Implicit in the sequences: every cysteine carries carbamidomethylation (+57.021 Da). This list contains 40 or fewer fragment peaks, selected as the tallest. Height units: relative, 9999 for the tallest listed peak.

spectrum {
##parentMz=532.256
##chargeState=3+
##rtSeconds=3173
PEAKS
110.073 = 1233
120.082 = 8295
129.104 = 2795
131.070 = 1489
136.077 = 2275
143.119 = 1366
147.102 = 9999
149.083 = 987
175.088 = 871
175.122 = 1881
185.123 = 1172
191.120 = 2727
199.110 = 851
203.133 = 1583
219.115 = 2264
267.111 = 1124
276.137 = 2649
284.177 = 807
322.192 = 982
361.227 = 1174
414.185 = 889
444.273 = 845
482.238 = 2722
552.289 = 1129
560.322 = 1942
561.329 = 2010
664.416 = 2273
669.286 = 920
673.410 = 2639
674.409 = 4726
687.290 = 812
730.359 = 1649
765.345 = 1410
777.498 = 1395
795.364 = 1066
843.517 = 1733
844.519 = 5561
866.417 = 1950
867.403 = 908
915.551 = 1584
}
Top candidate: EHFWSIDQTEFR
Probability: 0.99
Lower-ranked matches: none found
Modified residues: none; Monoisotopic mass: 1593.7212 Da; Bond coverage: 7 of 11; From protein: Myoferlin (MYOF, Q9NZM1); Observed mass: 1593.746 Da; Stretches of unproven order: E1-H2, W4-S5, D7-Q8, T9-E10
Identified fragments: 175.12 -> y(1) +R, 322.19 -> y(2) +F, 552.29 -> y(4) +TE, 795.36 -> y(6) +DQ, 267.11 -> b(2) +EH, 414.19 -> b(3) +F, 687.29 -> b(5) +WS, 669.29 -> b(5)-18, 110.07 -> immonium H, 120.08 -> immonium F

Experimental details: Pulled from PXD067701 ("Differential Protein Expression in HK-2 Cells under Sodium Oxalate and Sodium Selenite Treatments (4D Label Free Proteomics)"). Biological source: Homo sapiens. Sample conditions: strain: HK-2; material: cells. Cleavage enzyme: trypsin. Data were collected with HCD fragmentation on Q Exactive.